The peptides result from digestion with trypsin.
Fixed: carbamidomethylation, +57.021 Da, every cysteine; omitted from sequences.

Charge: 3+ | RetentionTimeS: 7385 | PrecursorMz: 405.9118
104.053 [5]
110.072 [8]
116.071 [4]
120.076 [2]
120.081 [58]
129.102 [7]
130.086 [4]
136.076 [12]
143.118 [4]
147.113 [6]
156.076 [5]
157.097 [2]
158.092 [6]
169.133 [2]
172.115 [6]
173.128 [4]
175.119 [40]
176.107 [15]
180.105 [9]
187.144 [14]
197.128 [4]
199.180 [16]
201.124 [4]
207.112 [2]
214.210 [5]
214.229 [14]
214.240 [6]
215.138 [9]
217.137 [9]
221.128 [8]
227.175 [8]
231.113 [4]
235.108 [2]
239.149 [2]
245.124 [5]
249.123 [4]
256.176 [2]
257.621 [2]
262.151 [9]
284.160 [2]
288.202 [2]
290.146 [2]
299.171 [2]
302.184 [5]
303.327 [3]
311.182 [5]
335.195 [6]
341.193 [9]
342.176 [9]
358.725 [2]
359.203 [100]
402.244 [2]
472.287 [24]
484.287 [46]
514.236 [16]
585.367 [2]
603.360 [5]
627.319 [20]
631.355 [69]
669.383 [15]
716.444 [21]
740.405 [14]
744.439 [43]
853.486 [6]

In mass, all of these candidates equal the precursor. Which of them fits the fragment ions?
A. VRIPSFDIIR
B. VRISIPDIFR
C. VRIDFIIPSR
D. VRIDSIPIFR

C

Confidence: very strong
Peaks accounted for: 359.203 is y3, 631.355 is b5, 120.081 is b2-NH3(2+), 484.287 is b4, 744.439 is b6, 175.119 is y1, 472.287 is y4, 716.444 is a6, 199.180 is int II-CO, 262.151 is y2, 341.193 is y3-H2O, 342.176 is y3-NH3, 180.105 is y3(2+), 227.175 is int II, 158.092 is y1-NH3, 603.360 is a5, 245.124 is y2-NH3, 256.176 is b2, 239.149 is b2-NH3, 585.367 is y5